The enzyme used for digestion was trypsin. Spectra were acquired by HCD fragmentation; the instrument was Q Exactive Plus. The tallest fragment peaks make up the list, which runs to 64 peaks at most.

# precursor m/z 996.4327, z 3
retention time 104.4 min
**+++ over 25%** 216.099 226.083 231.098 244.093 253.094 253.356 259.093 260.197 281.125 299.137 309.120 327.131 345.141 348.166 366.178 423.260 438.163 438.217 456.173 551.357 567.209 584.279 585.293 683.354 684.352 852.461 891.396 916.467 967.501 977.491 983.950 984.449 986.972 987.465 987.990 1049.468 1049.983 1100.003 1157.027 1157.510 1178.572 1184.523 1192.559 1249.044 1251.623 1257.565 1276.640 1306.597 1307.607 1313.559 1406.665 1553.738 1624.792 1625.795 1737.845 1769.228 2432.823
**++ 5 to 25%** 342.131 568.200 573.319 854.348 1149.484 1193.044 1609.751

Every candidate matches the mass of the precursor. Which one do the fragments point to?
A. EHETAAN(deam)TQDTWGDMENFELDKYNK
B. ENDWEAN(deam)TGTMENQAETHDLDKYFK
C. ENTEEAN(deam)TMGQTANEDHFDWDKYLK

Option C. Series b and y, matched ions: 0 for A, 2 for B and 16 for C.

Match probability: 0.95
Assignments: a2 (216.10), b2-H2O (226.08), b2 (244.09), y2 (260.20), b3-H2O (327.13), b3 (345.14), y3 (423.26), b4-H2O (456.17), y4 (551.36), y6 (852.46), y14²⁺ (891.40), y7 (967.50), y16²⁺ (983.95), y16²⁺+i (984.45), y17²⁺ (1049.47), y18²⁺ (1100.00), y19²⁺ (1157.51), y20-NH3²⁺ (1184.52), y20²⁺ (1193.04), y21-NH3²⁺ (1249.04), y9 (1251.62), y21²⁺ (1257.57), y22-NH3²⁺ (1313.56), y12 (1609.75)